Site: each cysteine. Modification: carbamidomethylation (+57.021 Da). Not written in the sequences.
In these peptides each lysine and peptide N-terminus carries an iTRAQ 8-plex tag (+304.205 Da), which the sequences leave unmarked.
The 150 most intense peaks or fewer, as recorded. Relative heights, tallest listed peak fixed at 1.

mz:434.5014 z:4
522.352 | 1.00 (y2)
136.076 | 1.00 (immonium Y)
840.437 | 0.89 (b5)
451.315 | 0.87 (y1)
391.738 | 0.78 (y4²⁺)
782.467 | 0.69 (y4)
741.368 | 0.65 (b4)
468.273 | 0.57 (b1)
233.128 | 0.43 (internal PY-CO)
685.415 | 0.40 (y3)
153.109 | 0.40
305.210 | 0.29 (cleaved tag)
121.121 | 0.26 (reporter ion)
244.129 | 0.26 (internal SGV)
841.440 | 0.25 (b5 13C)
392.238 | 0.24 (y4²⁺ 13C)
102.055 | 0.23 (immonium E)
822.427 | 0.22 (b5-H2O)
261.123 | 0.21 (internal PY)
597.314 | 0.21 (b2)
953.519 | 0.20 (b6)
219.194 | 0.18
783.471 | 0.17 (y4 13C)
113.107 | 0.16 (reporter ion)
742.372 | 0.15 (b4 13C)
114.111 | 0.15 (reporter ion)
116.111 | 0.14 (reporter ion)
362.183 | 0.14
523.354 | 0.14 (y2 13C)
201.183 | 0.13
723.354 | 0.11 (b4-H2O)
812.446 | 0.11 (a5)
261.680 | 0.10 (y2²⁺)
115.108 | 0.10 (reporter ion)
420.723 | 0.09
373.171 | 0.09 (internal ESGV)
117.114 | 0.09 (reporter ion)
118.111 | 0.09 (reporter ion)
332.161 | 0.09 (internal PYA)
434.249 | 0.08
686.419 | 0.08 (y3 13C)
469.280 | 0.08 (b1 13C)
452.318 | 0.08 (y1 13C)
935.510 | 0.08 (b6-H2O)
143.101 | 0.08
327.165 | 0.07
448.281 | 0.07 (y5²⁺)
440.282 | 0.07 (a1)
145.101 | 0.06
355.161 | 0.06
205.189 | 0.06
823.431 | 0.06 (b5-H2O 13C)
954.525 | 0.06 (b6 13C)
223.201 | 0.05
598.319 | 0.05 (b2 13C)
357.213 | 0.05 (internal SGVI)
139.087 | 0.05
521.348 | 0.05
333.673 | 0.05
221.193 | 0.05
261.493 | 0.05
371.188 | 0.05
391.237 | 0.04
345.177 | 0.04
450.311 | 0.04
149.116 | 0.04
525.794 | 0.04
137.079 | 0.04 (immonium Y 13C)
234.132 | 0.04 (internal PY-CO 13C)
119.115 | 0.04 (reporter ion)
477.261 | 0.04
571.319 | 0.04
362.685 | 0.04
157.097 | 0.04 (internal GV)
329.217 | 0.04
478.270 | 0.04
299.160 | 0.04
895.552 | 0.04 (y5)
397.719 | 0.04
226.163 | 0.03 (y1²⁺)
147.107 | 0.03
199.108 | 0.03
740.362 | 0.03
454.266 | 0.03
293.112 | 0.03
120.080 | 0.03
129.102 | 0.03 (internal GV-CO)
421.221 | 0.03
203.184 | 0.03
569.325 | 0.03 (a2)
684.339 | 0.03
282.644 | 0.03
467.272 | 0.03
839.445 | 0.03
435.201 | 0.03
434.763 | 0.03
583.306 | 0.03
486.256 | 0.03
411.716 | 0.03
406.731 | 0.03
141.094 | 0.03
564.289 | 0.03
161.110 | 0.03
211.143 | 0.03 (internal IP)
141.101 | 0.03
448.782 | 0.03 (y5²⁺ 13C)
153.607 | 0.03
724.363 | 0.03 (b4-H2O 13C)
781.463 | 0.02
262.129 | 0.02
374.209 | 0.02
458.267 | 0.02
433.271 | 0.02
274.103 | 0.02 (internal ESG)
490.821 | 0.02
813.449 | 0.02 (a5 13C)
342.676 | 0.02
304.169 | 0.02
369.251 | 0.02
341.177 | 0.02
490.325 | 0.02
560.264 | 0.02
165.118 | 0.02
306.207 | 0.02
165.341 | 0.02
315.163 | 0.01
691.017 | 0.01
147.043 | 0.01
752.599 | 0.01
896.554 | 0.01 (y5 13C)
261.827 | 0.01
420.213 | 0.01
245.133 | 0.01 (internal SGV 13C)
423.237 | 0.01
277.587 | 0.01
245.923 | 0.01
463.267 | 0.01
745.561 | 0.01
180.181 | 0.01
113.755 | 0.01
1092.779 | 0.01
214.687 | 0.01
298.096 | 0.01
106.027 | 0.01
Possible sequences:
1. YESGVIPYAK (0.99)
PTMs: only the fixed ones
Matched intensity: 79%
Backbone bonds with an ion: 8 of 9
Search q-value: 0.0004

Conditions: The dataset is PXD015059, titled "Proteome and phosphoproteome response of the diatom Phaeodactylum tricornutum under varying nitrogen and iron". The biological source of the sample is Phaeodactylum tricornutum. Recorded for this sample: material: cells. The sample was digested using trypsin. Spectrometer: LTQ Orbitrap Velos.